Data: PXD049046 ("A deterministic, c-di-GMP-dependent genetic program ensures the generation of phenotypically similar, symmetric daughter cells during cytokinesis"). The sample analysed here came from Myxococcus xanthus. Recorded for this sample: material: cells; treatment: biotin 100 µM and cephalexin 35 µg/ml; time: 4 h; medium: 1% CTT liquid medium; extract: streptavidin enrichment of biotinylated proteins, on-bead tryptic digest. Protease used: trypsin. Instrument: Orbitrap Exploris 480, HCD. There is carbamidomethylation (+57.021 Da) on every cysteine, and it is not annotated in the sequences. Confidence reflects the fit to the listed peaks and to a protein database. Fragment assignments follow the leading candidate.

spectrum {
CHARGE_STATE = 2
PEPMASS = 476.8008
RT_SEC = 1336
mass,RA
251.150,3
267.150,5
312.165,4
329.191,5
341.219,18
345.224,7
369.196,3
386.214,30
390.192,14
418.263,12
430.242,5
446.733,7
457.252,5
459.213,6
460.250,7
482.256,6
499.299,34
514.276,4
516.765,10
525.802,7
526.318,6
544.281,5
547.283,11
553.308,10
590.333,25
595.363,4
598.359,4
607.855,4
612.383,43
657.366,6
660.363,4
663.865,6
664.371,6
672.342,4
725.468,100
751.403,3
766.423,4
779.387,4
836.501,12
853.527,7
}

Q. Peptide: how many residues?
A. The peptide has 9 residues.

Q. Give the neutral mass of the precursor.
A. 951.587 Da; that is (m/z − 1.00728) times 2.

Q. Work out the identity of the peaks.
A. {"y3+": 329.19, "y4+": 386.21, "y5+": 499.30, "y6+": 612.38, "y7+": 725.47, "y8+": 853.53, "b3+": 341.22, "y3-NH3+": 312.17, "y6-NH3+": 595.36, "y8-NH3+": 836.50}

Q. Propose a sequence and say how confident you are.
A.
1. VQLLLGGPR (0.99)

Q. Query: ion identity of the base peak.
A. m/z 725.468 represents y7+, namely the last 7 residues (LLLGGPR), charge 1+.

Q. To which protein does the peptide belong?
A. B12-binding domain-containing protein (BHS09_21630, A0AAE6KTH2), residues 203 to 211; number of other genes with the same peptide: 1.

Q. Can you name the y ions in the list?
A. y3, y4, y5, y6, y7 and y8.

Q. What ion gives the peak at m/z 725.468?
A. The ion y7+ gives the peak at m/z 725.468; it corresponds to the last 7 residues (LLLGGPR), charge 1+.